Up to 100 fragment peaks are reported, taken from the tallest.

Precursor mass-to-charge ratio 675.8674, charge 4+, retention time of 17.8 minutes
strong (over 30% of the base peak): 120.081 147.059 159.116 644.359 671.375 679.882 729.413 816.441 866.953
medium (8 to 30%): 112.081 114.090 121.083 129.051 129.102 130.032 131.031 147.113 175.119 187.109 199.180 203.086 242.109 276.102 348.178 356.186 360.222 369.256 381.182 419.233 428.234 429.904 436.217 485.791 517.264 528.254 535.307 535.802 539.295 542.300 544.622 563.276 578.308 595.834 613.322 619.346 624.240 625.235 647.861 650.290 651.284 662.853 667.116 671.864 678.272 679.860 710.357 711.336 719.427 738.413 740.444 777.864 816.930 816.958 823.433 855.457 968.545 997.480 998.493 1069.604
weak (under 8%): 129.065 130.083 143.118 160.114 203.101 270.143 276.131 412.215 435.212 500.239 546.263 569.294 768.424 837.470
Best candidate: VLRPGSSASLTC[Propionamide]VAPLSGVDFQLRR [probable]
Formula: C117H198N36O35S | Calculated mass: 2699.4541 Da | Matched intensity: 54% | Bonds covered: 12 of 24 | Order not fixed by the main ion series: V1-R3, P4-A8, S17-D20, F21-R24
Peaks accounted for: 175.119 [y1+] | 719.427 [y5+] | 360.222 [y5++] | 539.295 [y9++] | 595.834 [y10++] | 644.359 [y11++] | 429.904 [y11+++] | 679.882 [y12++] | 729.413 [y13++] | 816.441 [y14++] | 544.622 [y14+++] | 866.953 [y15++] | 578.308 [y15+++] | 369.256 [b3+] | 768.424 [b8+] | 855.457 [b9+] | 428.234 [b9++] | 968.545 [b10+] | 1069.604 [b11+] | 535.307 [b11++] | 671.864 [b13++] | 837.470 [b9-H2O+] | 419.233 [b9-H2O++] | 613.322 [b12-H2O++] | 662.853 [b13-H2O++] | 671.375 [precursor-H2O++++] | 276.102 [internal TC[Propionamide]] | 276.131 [internal FQ] | 569.294 [internal PLSGVD] | 120.081 [Imm-F] | 121.083 [Imm-F iso1]

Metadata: Enzymatic digestion was performed using trypsin. Spectra were acquired by HCD fragmentation.